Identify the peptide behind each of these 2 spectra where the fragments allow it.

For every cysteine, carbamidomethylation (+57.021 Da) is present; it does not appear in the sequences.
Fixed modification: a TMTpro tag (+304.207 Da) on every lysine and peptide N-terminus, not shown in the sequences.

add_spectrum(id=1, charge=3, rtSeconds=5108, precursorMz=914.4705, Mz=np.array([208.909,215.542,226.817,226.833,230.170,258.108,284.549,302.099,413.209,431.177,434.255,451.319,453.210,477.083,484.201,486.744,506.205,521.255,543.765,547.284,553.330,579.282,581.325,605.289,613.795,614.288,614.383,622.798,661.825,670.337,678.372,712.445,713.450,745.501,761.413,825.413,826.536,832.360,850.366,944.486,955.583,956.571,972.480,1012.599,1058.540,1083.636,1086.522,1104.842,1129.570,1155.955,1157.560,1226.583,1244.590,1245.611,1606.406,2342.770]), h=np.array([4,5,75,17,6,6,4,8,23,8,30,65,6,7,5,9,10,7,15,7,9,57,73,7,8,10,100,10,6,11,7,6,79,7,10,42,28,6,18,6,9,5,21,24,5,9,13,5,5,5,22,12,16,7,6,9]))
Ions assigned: 451.319: y1 +K, 614.383: y2 +Y, 713.450: y3 +V, 826.536: y4 +I, 955.583: y5 +E, 1012.599: y6 +G, 1083.636: y7 +A, 434.255: b1 +E, 581.325: b2 +F, 678.372: b3 +P, 825.413: b4 +M[+15.9949], 972.480: b5 +F, 1086.522: b6 +N, 1157.560: b7 +A, 1244.590: b8 +S, 761.413: b4-CH4SO, 1226.583: b8-H2O, 553.330: a2, 944.486: a5, 1129.570: a7, 258.108: internal DAA, 302.099: internal DDA, 431.177: internal SIDD, 506.205: internal PM[+15.9949]FN
Sequence: EFPM[+15.9949]FNASIDDAAGEIVYK, likely; EFPM[+15.9949]FNASIDDAAGELVYK, unlikely
These differ only by I and L, which have the same mass.

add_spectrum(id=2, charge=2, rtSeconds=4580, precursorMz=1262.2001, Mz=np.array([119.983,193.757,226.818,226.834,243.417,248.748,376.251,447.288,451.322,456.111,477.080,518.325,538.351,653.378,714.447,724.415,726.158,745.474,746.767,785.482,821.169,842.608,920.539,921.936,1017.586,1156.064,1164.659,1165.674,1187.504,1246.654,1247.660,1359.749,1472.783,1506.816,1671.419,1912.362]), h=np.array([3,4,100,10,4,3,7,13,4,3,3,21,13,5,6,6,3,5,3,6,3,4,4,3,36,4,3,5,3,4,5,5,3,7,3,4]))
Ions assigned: 451.322: y1 +K, 538.351: y2 +S, 653.378: y3 +D, 724.415: y4 +A, 920.539: y6 +PV, 1017.586: y7 +P, 1164.659: y8 +F, 376.251: b1 +A, 447.288: b2 +A, 518.325: b3 +A, 714.447: b5 +PV, 785.482: b6 +A, 1246.654: b11, 1359.749: b12 +I, 1506.816: b13 +F, 1247.660: b11 M+1
Sequence: AAAPVATASSDIFPPVADSK, confident
Elemental formula: C101[13C]14H185N23[15N]4O35 | Error: -0.8 ppm | Stretches of unproven order: P4-V5, T7-D11, P15-V16

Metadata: Sample species: Bdellovibrio bacteriovorus HD100. Conditions of this sample: strain: HD100 and K-12 MG1655; material: cell pellet; genotype: wild type; medium: Ca/HEPES buffer. Protease for the digest: trypsin. Data acquired on Orbitrap Fusion Lumos.